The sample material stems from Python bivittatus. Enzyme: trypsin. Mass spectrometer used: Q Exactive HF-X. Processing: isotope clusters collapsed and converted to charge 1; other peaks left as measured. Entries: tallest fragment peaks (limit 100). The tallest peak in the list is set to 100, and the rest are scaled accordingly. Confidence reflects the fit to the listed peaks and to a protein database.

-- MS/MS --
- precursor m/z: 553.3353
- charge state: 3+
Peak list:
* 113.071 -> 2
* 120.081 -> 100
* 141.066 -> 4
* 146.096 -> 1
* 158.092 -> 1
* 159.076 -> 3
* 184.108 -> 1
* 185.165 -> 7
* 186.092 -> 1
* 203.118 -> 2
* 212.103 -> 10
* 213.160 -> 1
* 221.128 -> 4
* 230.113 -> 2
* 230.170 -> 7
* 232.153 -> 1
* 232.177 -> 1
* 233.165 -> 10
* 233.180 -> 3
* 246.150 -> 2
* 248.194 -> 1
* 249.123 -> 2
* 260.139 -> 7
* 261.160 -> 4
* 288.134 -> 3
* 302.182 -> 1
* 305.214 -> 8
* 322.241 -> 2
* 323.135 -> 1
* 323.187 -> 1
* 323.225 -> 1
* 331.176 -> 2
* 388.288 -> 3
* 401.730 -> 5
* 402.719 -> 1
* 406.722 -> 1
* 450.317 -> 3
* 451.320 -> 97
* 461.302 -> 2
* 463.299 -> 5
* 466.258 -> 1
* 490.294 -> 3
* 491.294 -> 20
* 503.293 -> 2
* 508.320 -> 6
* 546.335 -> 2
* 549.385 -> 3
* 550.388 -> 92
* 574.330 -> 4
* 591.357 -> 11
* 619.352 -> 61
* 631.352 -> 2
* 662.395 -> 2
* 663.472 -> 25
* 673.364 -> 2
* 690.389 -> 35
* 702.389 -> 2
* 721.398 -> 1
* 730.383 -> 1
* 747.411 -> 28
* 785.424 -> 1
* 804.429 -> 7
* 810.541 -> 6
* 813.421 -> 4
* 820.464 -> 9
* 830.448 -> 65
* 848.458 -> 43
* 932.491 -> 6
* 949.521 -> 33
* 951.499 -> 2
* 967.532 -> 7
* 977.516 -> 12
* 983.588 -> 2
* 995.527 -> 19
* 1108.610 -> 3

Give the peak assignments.
120.081 [Imm-F], 141.066 [internal GT-18], 159.076 [internal GT], 185.165 [internal LV-28], 212.103 [internal AGT-18], 213.160 [internal LV], 221.128 [internal TF-28], 230.113 [internal AGT], 233.165 [internal FL-28], 249.123 [internal TF], 261.160 [internal FL], 305.214 [cleaved tag], 451.320 [y1], 463.299 [a1], 491.294 [b1], 550.388 [y2], 591.357 [a2], 619.352 [b2], 662.395 [a3], 663.472 [y3], 673.364 [b3-17], 690.389 [b3], 730.383 [b4-17], 747.411 [b4], 810.541 [y4], 820.464 [a5], 830.448 [b5-18], 848.458 [b5], 967.532 [a6], 977.516 [b6-18], 995.527 [b6], 1108.610 [b7]

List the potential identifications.
(tmtpro)-WQAGTFLVK(tmtpro)
Est. probability: 0.99

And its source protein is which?
Laminin subunit alpha-2-like (LOC103060428, A0A9F2WHX4), residues 117 to 125.

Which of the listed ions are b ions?
b1, b2, b3, b4, b5, b6 and b7.